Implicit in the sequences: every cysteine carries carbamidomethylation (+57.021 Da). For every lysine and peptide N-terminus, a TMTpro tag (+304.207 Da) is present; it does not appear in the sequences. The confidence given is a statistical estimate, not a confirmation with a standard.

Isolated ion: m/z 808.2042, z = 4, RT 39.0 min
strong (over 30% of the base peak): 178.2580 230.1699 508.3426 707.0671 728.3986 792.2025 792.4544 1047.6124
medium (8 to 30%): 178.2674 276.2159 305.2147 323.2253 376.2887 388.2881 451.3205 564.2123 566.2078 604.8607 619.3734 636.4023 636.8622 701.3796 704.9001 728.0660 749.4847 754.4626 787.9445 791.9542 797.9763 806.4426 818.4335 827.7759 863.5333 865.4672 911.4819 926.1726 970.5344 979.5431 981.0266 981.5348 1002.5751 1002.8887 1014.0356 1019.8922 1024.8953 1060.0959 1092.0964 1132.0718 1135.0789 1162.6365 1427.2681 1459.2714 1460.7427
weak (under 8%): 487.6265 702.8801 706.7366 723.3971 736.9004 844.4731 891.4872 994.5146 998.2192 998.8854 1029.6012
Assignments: 305.2147: intact tag | 451.3205: y1 | 508.3426: y2 | 619.3734: y3-NH3 | 636.4023: y3 | 636.8622: b6++ | 701.3796: b7++ | 728.3986: b11+++ | 736.9004: b8++ | 749.4847: y4 | 792.2025: precursor-CH4SO++++ | 792.4544: precursor-CH4SO++++ isotope | 797.9763: y9++ | 818.4335: b9++ | 827.7759: b14+++ | 863.5333: y5 | 865.4672: b15+++ | 970.5344: y12-H2O++ | 979.5431: y12++ | 1029.6012: y7-H2O | 1047.6124: y7 | 1092.0964: b11++ | 1162.6365: y8
ID: M[Oxidation]KTATDEAYKDPSNLQGK
How sure: 99%
Elemental formula: C116[13C]28H237N27[15N]8O44S; Theoretical neutral mass: 3228.7807 Da; Precursor mass error: +2.2 ppm; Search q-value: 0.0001; Taxon: Mus musculus

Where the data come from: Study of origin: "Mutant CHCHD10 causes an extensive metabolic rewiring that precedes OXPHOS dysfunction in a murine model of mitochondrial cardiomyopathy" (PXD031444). Organism(s): Mus musculus. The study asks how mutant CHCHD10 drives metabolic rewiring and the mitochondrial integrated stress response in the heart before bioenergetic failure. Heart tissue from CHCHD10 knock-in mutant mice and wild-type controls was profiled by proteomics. Recorded for this sample: material: heart. Digest: trypsin. MS instrument: Orbitrap Fusion Lumos | fragmentation: HCD.